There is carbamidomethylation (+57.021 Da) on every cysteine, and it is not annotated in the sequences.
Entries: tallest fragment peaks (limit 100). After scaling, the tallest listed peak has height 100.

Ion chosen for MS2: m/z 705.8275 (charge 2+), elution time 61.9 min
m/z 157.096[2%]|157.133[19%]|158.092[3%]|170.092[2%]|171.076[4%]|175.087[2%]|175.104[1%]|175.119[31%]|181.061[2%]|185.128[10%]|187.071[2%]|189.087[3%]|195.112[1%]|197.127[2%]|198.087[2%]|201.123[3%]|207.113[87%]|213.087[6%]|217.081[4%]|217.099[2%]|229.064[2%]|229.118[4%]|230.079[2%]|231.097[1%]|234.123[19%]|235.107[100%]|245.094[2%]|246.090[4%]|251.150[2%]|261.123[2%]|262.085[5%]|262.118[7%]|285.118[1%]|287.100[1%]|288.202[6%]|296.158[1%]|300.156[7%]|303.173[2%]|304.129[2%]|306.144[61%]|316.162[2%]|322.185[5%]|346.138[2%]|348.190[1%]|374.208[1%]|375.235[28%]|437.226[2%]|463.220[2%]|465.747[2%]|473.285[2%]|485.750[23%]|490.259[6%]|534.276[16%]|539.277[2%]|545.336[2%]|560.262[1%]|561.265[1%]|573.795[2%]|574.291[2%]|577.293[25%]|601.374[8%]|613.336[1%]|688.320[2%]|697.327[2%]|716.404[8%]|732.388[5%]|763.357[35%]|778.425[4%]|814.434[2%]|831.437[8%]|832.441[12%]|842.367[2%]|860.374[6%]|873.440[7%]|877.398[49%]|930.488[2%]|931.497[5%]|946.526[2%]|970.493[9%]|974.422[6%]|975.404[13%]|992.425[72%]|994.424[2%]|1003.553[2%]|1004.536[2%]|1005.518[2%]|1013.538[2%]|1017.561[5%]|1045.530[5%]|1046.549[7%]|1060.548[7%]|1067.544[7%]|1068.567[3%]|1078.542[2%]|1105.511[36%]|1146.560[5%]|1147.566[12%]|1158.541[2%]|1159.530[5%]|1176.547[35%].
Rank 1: AYALDNGESDSIR
Conf.: almost certain, 99%
Formula: C58H91N17O24; Share of listed intensity explained: 71%; Bond coverage: 10 of 12; Order not shown by the fragments: A1-Y2, G7-E8
What each peak is: 175.119 y1+ | 288.202 y2+ | 375.235 y3+ | 490.259 y4+ | 577.293 y5+ | 763.357 y7+ | 877.398 y8+ | 992.425 y9+ | 1105.511 y10+ | 1176.547 y11+ | 235.107 b2+ | 306.144 b3+ | 158.092 y1-NH3+ | 560.262 y5-NH3+ | 688.320 y6-H2O+ | 860.374 y8-NH3+ | 974.422 y9-H2O+ | 975.404 y9-NH3+ | 1158.541 y11-H2O+ | 1159.530 y11-NH3+ | 217.099 b2-H2O+ | 207.113 a2+ | 157.133 AL-CO internal | 185.128 AL internal | 187.071 GE internal | 189.087 ES-CO internal | 201.123 SI internal | 217.081 ES internal | 229.118 LD internal | 230.079 DN internal | 287.100 DNG internal | 300.156 ALD internal | 348.190 YAL internal | 463.220 YALD internal
Likely also present: NFTDVDDKINAR [z=2] - 262.118 b2+ | 473.285 y4+ | 601.374 y5+ | 716.404 y6+ | 1045.530 y9+

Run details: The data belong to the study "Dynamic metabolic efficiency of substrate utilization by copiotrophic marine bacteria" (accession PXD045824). Species listed for the study: Alteromonas macleodii and Ruegeria pomeroyi DSS-3. Recorded for this sample: strain: DSS-3; material: cells; medium: acetate. The proteins underwent trypsin digestion. Tandem mass spectra were obtained on Orbitrap Fusion.